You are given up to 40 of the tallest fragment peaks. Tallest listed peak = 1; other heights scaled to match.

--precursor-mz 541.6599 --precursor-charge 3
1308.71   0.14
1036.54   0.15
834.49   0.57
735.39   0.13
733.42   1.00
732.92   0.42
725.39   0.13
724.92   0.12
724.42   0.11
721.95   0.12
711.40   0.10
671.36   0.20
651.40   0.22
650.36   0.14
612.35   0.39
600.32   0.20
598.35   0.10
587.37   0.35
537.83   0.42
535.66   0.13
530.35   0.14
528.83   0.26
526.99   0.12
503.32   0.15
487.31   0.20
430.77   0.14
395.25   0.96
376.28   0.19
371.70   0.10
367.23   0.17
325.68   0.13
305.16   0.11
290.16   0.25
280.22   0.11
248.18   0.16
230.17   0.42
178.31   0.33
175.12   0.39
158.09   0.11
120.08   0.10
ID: [TMT6plex]-K[TMT6plex]SDALTVQFR, probability 0.99
Calculated monoisotopic mass: 1621.9557 Da | Precursor error: +1.3 ppm | Matched intensity: 48% | Bond coverage: 8 of 9 | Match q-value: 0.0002 | Protein: V-type proton ATPase subunit D (VHA-D, Q9XGM1) | Location: 37-46 | Organism: Arabidopsis thaliana
Identified fragments:
m/z 175.12: y_1
m/z 650.36: y_5
m/z 834.49: y_7
m/z 1036.54: y_9
m/z 395.25: b_3^2+
m/z 430.77: b_4^2+
m/z 487.31: b_5^2+
m/z 537.83: b_6^2+
m/z 587.37: b_7^2+
m/z 651.40: b_8^2+
m/z 158.09: y_1-NH3
m/z 305.16: y_2-NH3
m/z 528.83: b_6-H2O^2+
m/z 535.66: parent-H2O^3+
m/z 120.08: Imm-F
m/z 230.17: cleaved tag

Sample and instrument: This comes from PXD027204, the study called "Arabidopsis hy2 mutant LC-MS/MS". The sample comes from Arabidopsis thaliana. Conditions of this sample: strain: Col-4; material: seedlings; genotype: wild type; medium: half-strength Murashige and Skoog, 1% sucrose, agar; fraction: 5. Protease used: trypsin. Fragmentation: HCD; instrument: Orbitrap Fusion Lumos.